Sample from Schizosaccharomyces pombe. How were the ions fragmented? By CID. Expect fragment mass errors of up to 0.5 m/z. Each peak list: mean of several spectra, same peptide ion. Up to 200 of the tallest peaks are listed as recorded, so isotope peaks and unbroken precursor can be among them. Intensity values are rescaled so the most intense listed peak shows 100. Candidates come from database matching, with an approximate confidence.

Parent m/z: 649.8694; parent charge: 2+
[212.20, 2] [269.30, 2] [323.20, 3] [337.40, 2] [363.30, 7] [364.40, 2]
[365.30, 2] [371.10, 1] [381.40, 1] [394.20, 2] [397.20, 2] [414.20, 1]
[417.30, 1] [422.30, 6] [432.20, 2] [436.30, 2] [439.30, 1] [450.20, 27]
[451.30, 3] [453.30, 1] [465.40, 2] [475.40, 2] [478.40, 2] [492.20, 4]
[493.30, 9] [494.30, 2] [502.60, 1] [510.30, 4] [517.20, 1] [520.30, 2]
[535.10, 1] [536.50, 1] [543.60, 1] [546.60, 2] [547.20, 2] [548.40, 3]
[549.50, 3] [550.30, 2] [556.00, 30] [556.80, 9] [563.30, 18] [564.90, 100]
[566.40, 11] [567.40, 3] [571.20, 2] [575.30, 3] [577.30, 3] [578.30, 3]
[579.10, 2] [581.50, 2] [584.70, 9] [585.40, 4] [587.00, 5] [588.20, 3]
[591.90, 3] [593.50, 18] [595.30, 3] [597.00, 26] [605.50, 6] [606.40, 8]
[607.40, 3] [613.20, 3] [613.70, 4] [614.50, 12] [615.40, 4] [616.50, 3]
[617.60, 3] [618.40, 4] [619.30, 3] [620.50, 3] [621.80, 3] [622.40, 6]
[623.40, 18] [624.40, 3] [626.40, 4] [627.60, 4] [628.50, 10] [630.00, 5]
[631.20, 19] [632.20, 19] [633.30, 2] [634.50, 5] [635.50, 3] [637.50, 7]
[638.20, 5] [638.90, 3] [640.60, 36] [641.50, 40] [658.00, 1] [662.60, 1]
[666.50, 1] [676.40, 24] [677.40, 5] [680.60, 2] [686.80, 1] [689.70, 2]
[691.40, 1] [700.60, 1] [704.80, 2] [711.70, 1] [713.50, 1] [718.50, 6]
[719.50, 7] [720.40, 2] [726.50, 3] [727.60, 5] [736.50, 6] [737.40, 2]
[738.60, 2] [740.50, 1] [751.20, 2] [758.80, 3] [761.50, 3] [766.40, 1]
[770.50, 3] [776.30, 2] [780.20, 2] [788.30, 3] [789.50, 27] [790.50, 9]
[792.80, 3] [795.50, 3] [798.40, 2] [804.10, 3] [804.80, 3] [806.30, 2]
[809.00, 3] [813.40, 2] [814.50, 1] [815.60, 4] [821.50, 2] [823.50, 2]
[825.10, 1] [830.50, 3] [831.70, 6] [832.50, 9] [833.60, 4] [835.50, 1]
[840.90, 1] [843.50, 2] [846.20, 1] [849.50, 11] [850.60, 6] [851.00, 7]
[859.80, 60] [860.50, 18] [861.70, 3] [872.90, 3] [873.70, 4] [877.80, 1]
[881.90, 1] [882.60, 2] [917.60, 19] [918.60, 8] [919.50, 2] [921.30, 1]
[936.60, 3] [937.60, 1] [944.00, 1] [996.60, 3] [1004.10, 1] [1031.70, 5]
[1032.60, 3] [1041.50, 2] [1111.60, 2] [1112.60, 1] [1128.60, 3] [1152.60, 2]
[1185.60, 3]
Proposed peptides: {"LGPNGALLISSEK": "confident, 99%"}
PTMs: none
Chemical formula: C57H99N15O19
Calculated mass: 1297.7242 Da
Matched intensity: 45%
Source protein: Pseudouridine-metabolizing bifunctional protein C1861.05 (SPBC1861.05, Q9USY1)
Assigned peaks: 432.20 is y4-H2O, 450.20 is y4, 451.30 is y4 isotope, 493.30 is b6-NH3, 494.30 is b6-NH3 isotope, 510.30 is b6, 556.00 is y11-H2O++, 563.30 is y5, 564.90 is y11++, 593.50 is y12++, 606.40 is b7-NH3, 607.40 is b7-NH3 isotope, 623.40 is b7, 624.40 is b7 isotope, 640.60 is p-H2O++, 676.40 is y6, 677.40 is y6 isotope, 718.50 is b8-H2O, 719.50 is b8-NH3, 720.40 is b8-NH3 isotope, 736.50 is b8, 737.40 is b8 isotope, 789.50 is y7, 790.50 is y7 isotope, 832.50 is b9-NH3, 833.60 is b9-NH3 isotope, 849.50 is b9, 850.60 is b9 isotope, 860.50 is y8, 917.60 is y9, 936.60 is b10, 937.60 is b10 isotope, 1128.60 is y11, 1185.60 is y12